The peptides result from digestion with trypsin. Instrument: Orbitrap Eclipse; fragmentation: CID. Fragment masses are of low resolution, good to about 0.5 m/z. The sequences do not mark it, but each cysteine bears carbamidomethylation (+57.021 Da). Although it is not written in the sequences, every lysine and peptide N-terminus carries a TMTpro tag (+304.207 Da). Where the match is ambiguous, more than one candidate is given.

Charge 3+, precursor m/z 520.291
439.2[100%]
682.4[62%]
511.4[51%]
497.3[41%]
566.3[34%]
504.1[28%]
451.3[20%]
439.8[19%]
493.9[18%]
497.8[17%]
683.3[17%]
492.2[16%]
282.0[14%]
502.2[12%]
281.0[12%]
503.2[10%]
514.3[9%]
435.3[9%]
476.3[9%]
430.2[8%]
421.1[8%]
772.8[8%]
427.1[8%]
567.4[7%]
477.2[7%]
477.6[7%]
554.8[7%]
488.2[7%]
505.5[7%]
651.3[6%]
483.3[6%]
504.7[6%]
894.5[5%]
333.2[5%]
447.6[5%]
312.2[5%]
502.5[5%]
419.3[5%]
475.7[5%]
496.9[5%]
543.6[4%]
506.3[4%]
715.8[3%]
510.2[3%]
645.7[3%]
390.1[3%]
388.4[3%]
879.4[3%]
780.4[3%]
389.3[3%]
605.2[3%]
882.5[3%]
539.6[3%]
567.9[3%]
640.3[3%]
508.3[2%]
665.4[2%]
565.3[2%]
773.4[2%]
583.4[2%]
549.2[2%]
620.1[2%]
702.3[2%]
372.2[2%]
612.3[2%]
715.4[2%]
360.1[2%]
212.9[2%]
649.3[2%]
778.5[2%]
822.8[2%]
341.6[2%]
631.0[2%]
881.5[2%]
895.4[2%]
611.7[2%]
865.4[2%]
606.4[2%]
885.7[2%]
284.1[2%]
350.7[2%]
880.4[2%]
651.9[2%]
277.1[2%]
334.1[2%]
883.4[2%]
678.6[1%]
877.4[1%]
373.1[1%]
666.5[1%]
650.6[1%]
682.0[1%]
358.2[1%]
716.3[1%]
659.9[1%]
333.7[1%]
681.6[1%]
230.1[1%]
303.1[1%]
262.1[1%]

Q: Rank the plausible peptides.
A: DYVPDVDK, 0.99

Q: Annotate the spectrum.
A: 451.3 (y1), 566.3 (y2), 665.4 (y3), 780.4 (y4), 439.2 (y5^2), 583.4 (b2), 682.4 (b3), 894.5 (b5), 497.3 (b6^2), 430.2 (y5-H2O^2), 514.3 (precursor-H2O^3), 567.4 (y2 isotope), 666.5 (y3 isotope), 683.3 (b3 isotope), 895.4 (b5 isotope)